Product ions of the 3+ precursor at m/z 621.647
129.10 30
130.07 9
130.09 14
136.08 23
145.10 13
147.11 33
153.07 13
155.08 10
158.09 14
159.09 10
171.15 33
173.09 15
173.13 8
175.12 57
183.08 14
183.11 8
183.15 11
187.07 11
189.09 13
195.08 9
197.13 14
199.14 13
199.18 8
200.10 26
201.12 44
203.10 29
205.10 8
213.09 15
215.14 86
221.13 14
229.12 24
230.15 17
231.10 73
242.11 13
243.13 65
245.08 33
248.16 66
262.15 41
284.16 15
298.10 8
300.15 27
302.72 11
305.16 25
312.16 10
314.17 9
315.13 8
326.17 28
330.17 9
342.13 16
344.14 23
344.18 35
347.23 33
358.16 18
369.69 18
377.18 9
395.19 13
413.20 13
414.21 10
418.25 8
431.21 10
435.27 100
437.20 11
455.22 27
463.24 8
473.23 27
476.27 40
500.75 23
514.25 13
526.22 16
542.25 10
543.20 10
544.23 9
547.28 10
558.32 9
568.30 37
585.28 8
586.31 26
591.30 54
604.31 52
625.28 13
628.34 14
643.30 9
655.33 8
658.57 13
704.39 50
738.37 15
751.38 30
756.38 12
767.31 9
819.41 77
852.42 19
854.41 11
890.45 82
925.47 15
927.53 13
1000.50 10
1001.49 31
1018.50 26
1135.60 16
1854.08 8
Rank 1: LETELSTAQADLDEVTK
Confidence in the match: 0.99
Molecular formula: C78H131N19O33 | Theoretical neutral mass: 1861.9157 Da | Share of listed intensity explained: 59% | Organism: Caenorhabditis elegans | Residues whose order the peaks leave open: L1-E2, E4-L5, S6-A8
Fragment assignments: 129.10 (y1-H2O+), 130.09 (y1-NH3+), 145.10 (int. TA-CO), 147.11 (y1+), 155.08 (int. TA-H2O), 173.09 (int. TA), 173.13 (int. LS-CO), 183.11 (int. LS-H2O), 187.07 (int. AD), 189.09 (int. ST), 200.10 (int. AQ), 201.12 (int. LS), 203.10 (int. ET-CO), 213.09 (int. ET-H2O), 215.14 (a2+), 229.12 (int. DL), 230.15 (y2-H2O+), 231.10 (int. ET), 243.13 (b2+), 245.08 (int. DE), 248.16 (y2+), 300.15 (int. ADL), 312.16 (int. ELS-H2O), 315.13 (int. QAD), 326.17 (b3-H2O+), 330.17 (int. ELS), 344.14 (int. DLD), 344.18 (b3+), 347.23 (y3+), 358.16 (int. LDE), 431.21 (int. TELS), 455.22 (b4-H2O+), 476.27 (y4+), 500.75 (y9-H2O++), 558.32 (a5+), 568.30 (b5-H2O+), 586.31 (b5+), 591.30 (y5+), 655.33 (b6-H2O+), 704.39 (y6+), 751.38 (y14-H2O++), 756.38 (b7-H2O+), 819.41 (y7+), 890.45 (y8+), 1000.50 (y9-H2O+), 1018.50 (y9+)

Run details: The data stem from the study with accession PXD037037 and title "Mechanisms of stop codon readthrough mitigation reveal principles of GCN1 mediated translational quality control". The study covers Caenorhabditis elegans and Homo sapiens. Digestion of the proteins employed trypsin. These are HCD spectra acquired on Q Exactive HF.